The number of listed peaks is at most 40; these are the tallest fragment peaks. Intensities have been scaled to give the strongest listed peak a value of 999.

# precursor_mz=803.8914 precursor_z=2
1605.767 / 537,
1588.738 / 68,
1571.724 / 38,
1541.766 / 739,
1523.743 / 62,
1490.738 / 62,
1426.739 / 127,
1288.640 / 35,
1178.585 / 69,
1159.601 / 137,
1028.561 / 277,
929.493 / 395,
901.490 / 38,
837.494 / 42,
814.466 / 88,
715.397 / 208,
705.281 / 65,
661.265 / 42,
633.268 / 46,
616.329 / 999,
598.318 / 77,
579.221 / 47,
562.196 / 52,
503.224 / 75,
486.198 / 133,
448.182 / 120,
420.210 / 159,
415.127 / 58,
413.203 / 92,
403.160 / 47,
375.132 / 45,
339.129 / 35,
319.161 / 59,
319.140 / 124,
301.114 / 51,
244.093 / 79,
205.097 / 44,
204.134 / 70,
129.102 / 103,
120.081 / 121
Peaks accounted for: 616.329 is y6, 929.493 is y9, 1028.561 is y10, 715.397 is y7, 420.210 is y4, 1159.601 is y11, 319.140 is b3, 120.081 is imm F, 448.182 is b4, 129.102 is y1-H2O, 413.203 is PVTD internal, 814.466 is y8, 244.093 is NE internal, 598.318 is y6-H2O, 204.134 is y2, 319.161 is y3, 562.196 is b5-NH3, 301.114 is GNE internal, 579.221 is b5, 375.132 is NEM internal, 205.097 is b2, 661.265 is b6-NH3
Shortlist:
1. FGNEMVDVVPVTDGK | 99%
Modified residues: none
Monoisotopic mass: 1605.7709 Da
Precursor error: -1.6 ppm
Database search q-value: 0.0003
From protein: Uncharacterized protein (NCAV_0122, A0A2K5ANV6)
Protein positions: 547-561
Precursor neutral mass: 1605.768 Da
Order not fixed by the main ion series: F1-G2, P10-V11, G14-K15

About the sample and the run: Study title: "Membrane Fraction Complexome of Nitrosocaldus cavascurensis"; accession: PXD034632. The sample was prepared from Candidatus Nitrosocaldus cavascurensis. Conditions of this sample: material: cell membrane fraction; medium: freshwater medium with 1 mM ammonium chloride and 1 mM pyruvate; setting: bioreactor batch culture at 68 °C, pH 7.0; extract: n-dodecyl-beta-D-maltoside solubilized membrane proteins, blue-native PAGE gel bands. The digestion used trypsin. The instrument was Q Exactive HF. Peaks come from MaxQuant's processed lists, in which most multiply charged fragments are given as 1+.